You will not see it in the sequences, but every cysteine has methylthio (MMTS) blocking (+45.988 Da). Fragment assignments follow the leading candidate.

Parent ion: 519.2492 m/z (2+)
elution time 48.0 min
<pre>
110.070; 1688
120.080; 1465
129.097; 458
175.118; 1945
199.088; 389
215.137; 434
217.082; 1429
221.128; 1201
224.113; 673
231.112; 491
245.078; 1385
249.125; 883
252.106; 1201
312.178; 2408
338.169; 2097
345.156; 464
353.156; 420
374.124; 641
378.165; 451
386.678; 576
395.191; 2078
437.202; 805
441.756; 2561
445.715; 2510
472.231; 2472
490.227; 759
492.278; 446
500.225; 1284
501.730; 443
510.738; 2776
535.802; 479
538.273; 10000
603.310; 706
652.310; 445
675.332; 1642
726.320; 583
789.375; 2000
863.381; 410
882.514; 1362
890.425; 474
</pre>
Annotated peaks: y1 +R 175.118; y2 +H 312.178; y4 +PE 538.273; y5 +H 675.332; y5(2+) 338.169; y6 +N 789.375; y6(2+) 395.191; y7 +T 890.425; y7(2+) 445.715; b2 +FT 249.125; b4 +NH 500.225; b6 +PE 726.320; b7 +H 863.381; y6-17(2+) 386.678; y7-17(2+) 437.202; b2-18 231.112; b3-18 345.156; a2 221.128; a4 472.231; precursor-17(2+) 510.738; int TNH 353.156; immonium H 110.070; immonium F 120.080
Putative peptide: FTNHPEHR
Confidence: firm, 99%
Modified residues: none | Matched intensity: 74% | Bonds covered: 6 of 7 | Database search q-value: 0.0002 | Observed mass: 1036.484 Da

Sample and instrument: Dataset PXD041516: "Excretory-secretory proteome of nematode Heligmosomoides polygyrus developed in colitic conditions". Sample from Heligmosomoides polygyrus bakeri. Sample details: material: excretory-secretory products; time: L4 stage (6 days post infection). Digestion was done with trypsin. The measurements were made on LTQ Orbitrap Elite.